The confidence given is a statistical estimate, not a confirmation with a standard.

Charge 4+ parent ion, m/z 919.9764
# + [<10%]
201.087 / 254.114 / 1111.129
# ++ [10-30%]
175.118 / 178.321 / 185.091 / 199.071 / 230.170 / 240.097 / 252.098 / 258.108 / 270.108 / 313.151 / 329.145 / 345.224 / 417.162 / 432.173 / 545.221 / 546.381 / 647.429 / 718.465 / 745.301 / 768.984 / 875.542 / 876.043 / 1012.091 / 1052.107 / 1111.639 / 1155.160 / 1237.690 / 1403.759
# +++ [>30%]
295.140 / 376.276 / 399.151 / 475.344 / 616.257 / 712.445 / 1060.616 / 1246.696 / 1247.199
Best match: [Acetyl]-ASSEQAEQPSQPSSTPGSENVLPREPLIATAVK[TMT6plex]
Posterior probability: 99%
Close rivals: -
Modifications: acetylation on the N-terminus and a TMT 6/10/11-plex tag on K33
Formula: C154[13C]4H259N42[15N]O57
Calculated monoisotopic mass: 3675.8795 Da
Mass error: -0.8 ppm
Protein match: Peroxisomal membrane protein PEX14 (PEX14, O75381)
Location: 2-34
Taxon: Homo sapiens
Assigned peaks: 185.09 int. PS | 201.09 b2+ | 230.17 cleaved tag | 240.10 int. EQ-H2O | 258.11 int. EQ | 270.11 b3-H2O+ | 295.14 int. QPS-H2O | 313.15 int. QPS | 329.15 int. EQA | 376.28 y1+ | 399.15 b4-H2O+ | 417.16 b4+ | 432.17 int. SSEQ | 475.34 y2+ | 545.22 b5+ | 546.38 y3+ | 616.26 b6+ | 647.43 y4+ | 712.45 y11++ | 718.47 y5+ | 745.30 b7+ | 768.98 y12++ | 875.54 y14++ | 876.04 y14++ 13C | 1012.09 y17++ | 1052.11 y18-NH3++ | 1060.62 y18++ | 1237.69 y22-H2O++ | 1246.70 y22++ | 1247.20 y22++ 13C

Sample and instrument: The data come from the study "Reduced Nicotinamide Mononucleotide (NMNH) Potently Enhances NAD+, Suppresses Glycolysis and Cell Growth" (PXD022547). This sample is of Homo sapiens origin. Recorded for this sample: material: cultured cells. The digesting enzyme was trypsin. Fragment spectra were generated by HCD and measured on Orbitrap Fusion Lumos.